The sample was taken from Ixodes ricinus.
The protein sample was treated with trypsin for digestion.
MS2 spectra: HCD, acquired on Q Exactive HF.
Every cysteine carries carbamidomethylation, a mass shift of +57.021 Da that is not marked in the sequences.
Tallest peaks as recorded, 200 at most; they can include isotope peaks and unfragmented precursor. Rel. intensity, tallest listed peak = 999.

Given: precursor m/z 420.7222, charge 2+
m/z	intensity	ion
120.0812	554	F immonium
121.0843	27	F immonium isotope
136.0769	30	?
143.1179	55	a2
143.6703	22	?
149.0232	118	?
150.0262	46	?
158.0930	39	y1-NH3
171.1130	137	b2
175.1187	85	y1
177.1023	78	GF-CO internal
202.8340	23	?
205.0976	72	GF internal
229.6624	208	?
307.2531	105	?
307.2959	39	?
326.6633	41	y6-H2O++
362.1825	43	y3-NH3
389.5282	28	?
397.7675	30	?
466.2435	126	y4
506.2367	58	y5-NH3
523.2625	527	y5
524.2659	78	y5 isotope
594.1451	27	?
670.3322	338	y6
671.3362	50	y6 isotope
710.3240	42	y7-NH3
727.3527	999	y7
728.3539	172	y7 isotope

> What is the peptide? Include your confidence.
IGFGSGFR (0.99)